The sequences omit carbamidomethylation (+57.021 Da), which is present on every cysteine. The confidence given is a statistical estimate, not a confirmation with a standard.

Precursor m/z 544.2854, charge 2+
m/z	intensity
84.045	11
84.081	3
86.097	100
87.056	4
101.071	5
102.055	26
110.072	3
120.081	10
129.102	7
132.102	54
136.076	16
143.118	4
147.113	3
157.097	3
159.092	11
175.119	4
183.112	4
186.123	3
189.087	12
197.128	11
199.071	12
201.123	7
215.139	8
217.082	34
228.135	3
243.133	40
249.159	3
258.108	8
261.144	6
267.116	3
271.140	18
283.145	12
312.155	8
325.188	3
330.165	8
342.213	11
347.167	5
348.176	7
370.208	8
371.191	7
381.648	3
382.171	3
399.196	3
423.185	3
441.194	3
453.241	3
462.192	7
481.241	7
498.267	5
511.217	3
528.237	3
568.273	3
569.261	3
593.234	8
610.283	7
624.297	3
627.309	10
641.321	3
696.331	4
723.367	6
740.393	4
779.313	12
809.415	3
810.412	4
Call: VGNVQELSEL
Confidence: 99%
PTMs: none | Elemental formula: C46H78N12O18 | Monoisotopic mass: 1086.5557 Da | Precursor mass error: +0.5 ppm
Assigned peaks: 84.045: immonium E-H2O, 86.097: immonium L/I, 87.056: immonium N, 101.071: immonium Q, 102.055: immonium E, 129.102: a2, 132.102: y1, 157.097: b2, 183.112: internal-LS-H2O, 189.087: internal-SE-CO, 199.071: internal-SE-H2O, 201.123: internal-LS, 217.082: internal-SE, 228.135: internal-VQ, 243.133: y2-H2O, 258.108: internal-QE, 261.144: y2, 271.140: b3, 330.165: y3-H2O, 342.213: a4, 348.176: y3, 370.208: b4, 371.191: internal-QEL, 399.196: internal-GNVQ, 481.241: b5-NH3, 498.267: b5, 610.283: b6-NH3, 627.309: b6, 723.367: b7-NH3, 740.393: b7, 809.415: b8-H2O

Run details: The sample comes from Homo sapiens. Experimental condition: material: nasal mucosa tissue; clinical group: chronic rhinosinusitis. Proteolytic enzyme: trypsin. MS/MS on Q Exactive HF, fragmentation by HCD.